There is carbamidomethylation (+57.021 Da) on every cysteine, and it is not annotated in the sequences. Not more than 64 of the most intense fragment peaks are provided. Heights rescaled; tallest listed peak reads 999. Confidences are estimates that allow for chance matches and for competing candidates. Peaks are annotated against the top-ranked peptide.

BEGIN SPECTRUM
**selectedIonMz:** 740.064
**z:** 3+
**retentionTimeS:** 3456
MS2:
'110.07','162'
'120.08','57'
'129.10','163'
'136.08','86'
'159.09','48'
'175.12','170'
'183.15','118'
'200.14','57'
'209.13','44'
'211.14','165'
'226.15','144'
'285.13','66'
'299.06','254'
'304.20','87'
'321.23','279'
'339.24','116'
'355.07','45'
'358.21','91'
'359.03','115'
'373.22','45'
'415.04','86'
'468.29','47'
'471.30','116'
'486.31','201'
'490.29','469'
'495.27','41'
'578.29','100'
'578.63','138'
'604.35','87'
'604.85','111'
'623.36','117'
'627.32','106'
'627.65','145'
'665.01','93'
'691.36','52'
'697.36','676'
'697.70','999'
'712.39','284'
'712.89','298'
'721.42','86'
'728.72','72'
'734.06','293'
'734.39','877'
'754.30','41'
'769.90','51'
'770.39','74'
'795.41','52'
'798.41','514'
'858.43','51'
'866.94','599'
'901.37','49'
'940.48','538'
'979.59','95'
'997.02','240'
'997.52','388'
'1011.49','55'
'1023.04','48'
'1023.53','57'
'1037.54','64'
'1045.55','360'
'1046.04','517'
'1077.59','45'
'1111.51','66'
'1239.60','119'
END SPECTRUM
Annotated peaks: 697.70: y17+++ M+1, 734.39: precursor-NH3+++, 697.36: y17+++, 866.94: y14++, 940.48: y15++, 1046.04: y17++ M+1, 798.41: y13++, 490.29: y7++, 997.52: y16++ M+1, 1045.55: y17++, 712.89: y11++ M+1, 734.06: precursor-H2O+++, 712.39: y11++, 321.23: b3-H2O, 997.02: y16++, 486.31: b4, 175.12: y1, 211.14: internal PL, 110.07: H immonium, 627.65: y15+++ M+1, 226.15: b2, 1239.60: b11, 183.15: internal PL-CO, 623.36: b5, 339.24: b3, 604.85: y9++ M+1, 627.32: y15+++, 979.59: y7, 358.21: internal PLF, 604.35: y9++, 721.42: y5-NH3, 770.39: y12++ M+1, 285.13: internal FH, 120.08: F immonium, 1011.49: b9, 795.41: b7, 858.43: y14-NH3++, 769.90: y12++, 468.29: b4-H2O, 1077.59: y8-NH3, 209.13: b2-NH3, 495.27: internal PLFH
Top hit: KPLFHGDSEIDQLFRIFR (confidence 99%)
Protein match: Cyclin-dependent kinase 1 (CDK1, P06493)
Taxon: Homo sapiens
Observed mass: 2217.170 Da

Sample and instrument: The sample originates from Homo sapiens. Digestion of the proteins employed trypsin. The method of fragmentation was HCD.